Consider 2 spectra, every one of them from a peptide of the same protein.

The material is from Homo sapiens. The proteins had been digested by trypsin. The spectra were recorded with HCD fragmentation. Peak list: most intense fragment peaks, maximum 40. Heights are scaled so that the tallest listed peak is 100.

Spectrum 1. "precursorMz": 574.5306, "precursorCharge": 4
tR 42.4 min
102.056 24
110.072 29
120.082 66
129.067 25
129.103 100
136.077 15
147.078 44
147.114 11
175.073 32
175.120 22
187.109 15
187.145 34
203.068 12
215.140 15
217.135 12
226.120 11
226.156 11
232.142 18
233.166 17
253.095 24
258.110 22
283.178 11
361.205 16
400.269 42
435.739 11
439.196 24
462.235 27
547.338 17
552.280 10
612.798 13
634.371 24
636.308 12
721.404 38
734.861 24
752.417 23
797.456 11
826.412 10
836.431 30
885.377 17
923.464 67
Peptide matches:
#1 SSTISVHDPFSDVSDSSFPKR (very high)
Annotated peaks:
y8	923.464
immonium F	120.082
a2	147.078
y3	400.269
y6	721.404
internal-TI-CO	187.145
b2	175.073
y7	836.431
immonium H	110.072
y8 2+	462.235
internal-HD	253.095
y5	634.371
internal-SVHD	439.196
y13 2+	734.861
y1	175.120
b3-H2O	258.110
y4	547.338
y6 2+	361.205
internal-TI	215.140
internal-SV	187.109
y11 2+	612.798
internal-SD	203.068
y17 3+	636.308
internal-PK	226.156

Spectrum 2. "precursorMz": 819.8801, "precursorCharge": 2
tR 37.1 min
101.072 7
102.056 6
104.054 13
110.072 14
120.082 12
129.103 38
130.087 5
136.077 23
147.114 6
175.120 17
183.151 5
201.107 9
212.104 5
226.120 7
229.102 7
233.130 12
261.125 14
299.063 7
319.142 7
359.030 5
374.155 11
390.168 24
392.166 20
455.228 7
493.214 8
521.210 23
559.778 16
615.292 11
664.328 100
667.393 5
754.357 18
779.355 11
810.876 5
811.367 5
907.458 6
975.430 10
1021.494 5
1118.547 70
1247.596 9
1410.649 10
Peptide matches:
#1 MPYEPNKDPFGGMR (very high)
Annotated peaks:
y6	664.328
y10	1118.547
internal-PYE	390.168
immonium Y	136.077
b4	521.210
b3	392.166
y13 2+	754.357
y1	175.120
y10 2+	559.778
internal-PY	261.125
immonium M	104.054
internal-PY-CO	233.130
immonium F	120.082
b3-H2O	374.155
y7	779.355
y11-H2O 2+	615.292
y12	1410.649
b8	975.430
y11	1247.596
a2	201.107
a4	493.214
b2	229.102
internal-PNKD	455.228
immonium E	102.056
y8	907.458
precursor-NH3 2+	811.367
internal-PN	212.104
y9	1021.494
precursor-H2O 2+	810.876

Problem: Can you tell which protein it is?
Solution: AT-rich interactive domain-containing protein 1B (ARID1B, Q8NFD5).